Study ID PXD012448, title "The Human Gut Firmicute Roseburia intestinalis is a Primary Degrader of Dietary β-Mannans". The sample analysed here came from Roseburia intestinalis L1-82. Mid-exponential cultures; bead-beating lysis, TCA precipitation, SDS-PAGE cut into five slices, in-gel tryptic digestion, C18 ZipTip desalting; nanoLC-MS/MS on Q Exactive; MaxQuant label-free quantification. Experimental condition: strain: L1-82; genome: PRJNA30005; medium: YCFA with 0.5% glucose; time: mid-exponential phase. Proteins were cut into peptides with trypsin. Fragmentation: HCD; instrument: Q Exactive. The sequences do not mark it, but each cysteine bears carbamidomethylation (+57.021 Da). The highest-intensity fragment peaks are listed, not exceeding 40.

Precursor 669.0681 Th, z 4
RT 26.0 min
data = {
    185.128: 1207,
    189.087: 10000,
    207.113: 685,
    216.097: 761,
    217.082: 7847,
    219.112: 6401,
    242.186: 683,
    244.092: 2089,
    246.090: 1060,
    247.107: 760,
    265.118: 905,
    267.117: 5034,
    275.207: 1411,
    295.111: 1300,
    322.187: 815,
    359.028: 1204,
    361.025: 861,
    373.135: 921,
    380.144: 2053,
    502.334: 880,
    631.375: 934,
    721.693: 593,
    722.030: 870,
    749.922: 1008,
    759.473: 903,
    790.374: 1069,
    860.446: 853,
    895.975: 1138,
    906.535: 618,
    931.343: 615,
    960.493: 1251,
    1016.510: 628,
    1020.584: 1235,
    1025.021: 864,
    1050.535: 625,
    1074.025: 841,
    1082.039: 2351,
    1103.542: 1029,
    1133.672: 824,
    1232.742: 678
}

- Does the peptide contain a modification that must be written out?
  No, none to report.

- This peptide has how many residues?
  21 residues.

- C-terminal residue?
  Lysine (K)

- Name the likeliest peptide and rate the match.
  SEYMNEEYEHEVINFKENIKK
Probability: 99%
Next best: none found

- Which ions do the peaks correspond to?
  a2 at 189.087, internal NE-CO at 216.097, b2 at 217.082, internal IK at 242.186, internal NE at 244.092, internal MN at 246.090, internal YM-CO at 267.117, y2 at 275.207, internal YM at 295.111, internal NEE at 373.135, b3 at 380.144, y4 at 502.334, y5 at 631.375, y17+++ at 721.693, y17+++ iso1 at 722.030, y12++ at 749.922, y6 at 759.473, y14++ at 895.975, y7 at 906.535, y15++ at 960.493, y16-NH3++ at 1016.510, y8 at 1020.584, y16++ at 1025.021, y17++ at 1082.039, y9 at 1133.672, y10 at 1232.742